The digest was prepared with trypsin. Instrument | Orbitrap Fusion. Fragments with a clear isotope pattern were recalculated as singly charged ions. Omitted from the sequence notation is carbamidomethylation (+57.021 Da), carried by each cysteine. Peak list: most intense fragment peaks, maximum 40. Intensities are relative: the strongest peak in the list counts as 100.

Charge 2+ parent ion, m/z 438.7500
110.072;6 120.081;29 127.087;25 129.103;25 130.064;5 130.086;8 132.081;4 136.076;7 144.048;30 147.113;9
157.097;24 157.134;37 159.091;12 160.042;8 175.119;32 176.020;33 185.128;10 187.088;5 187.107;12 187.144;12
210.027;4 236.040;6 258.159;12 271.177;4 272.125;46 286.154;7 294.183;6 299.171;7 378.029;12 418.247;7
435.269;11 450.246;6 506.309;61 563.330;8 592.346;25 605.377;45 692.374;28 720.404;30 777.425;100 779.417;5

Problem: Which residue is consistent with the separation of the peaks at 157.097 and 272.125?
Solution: Here the gap is 115.028, a match for aspartate (D) with its residue mass of 115.027.

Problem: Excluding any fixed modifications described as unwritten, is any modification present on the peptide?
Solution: No, there is none to report.

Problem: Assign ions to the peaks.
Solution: 175.12: y1 | 435.27: y3 | 506.31: y4 | 605.38: y5 | 720.40: y6 | 777.43: y7 | 157.10: b2 | 272.13: b3 | 271.18: y2-NH3 | 418.25: y3-NH3 | 129.10: a2 | 120.08: F immonium

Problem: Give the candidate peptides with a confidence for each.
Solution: VGDVAFLR (prob. 0.99)

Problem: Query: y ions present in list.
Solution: y1, y3, y4, y5, y6 and y7.